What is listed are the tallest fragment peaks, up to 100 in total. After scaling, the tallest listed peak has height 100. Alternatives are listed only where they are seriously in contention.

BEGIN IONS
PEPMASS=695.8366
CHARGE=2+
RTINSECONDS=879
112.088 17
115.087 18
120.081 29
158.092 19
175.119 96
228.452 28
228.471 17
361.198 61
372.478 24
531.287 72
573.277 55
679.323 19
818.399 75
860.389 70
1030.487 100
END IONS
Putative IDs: {"FGRPDATDEQVR": 0.90}
Mods: none | Elemental formula: C58H91N19O21 | Theoretical neutral mass: 1389.6637 Da | Explained intensity: 85% | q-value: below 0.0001 | Source protein: Multidrug/protein/lipid ABC transporter family, ATP-binding and permease protein (CCNA_03383, A0A0H3CD50) | Protein's organism: Caulobacter vibrioides | Order taken from the database: F1-R3, P4-D5, A6-D8, E9-V11
Matched peaks: 112.088: immonium R-NH3 | 120.081: immonium F | 158.092: y1-NH3 | 175.119: y1 | 361.198: b3 | 531.287: y4 | 573.277: b5 | 818.399: y7 | 860.389: b8 | 1030.487: y9

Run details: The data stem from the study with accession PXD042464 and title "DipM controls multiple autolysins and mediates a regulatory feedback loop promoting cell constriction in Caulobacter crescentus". Species: Caulobacter vibrioides. Experimental condition: strain: NA1000 derivative; material: cells; extract: anti-FLAG co-immunoprecipitation after formaldehyde crosslinking. Proteolysis was carried out with trypsin. Acquisition: HCD on Q Exactive Plus.